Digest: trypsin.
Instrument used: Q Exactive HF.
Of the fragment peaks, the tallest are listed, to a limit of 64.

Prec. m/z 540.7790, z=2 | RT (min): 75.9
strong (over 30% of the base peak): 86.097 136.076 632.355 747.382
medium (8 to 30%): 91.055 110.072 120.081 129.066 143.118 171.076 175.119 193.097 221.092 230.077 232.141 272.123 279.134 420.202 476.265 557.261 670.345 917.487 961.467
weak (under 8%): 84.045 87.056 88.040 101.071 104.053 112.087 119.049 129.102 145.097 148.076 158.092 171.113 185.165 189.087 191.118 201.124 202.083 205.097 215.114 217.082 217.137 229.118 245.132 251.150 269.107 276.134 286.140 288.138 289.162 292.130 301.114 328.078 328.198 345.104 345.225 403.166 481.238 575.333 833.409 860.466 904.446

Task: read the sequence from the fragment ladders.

The precursor ion at m/z 540.7790 carries charge 2+, so its neutral mass is 1079.543 Da.

Beginning at water plus a proton (19.018), read the y ions from the C-terminus:
y1 175.119: +156.101 = R
y2 232.141: +57.022 = G
y3 345.225: +113.084 = L/I
y4 476.265: +131.040 = M
y5 575.333: +99.068 = V
y6 632.355: +57.022 = G
y7 747.382: +115.027 = D
y8 860.466: +113.084 = L/I
y9 917.487: +57.021 = G
From the final y ion to the full peptide (MH+): 163.06 = Y

The matching sequence is YGIDGVMIGR, which has a calculated mass of 1079.543 Da. Telling L from I takes more than these masses.

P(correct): 0.99
Peak labels:
mz,ion
86.097,immonium L/I
88.040,immonium D
104.053,immonium M
112.087,immonium R-NH3
136.076,immonium Y
143.118,int. GI-CO
158.092,y1-NH3+
171.113,int. GI
175.119,y1+
193.097,a2+
201.124,int. ID-CO
215.114,y2-NH3+
217.137,int. MI-CO
221.092,b2+
229.118,int. ID
232.141,y2+
245.132,int. MI
272.123,int. DGV
286.140,int. GID
288.138,int. GVM
328.198,y3-NH3+
345.225,y3+
403.166,int. DGVM
476.265,y4+
575.333,y5+
632.355,y6+
747.382,y7+
860.466,y8+
917.487,y9+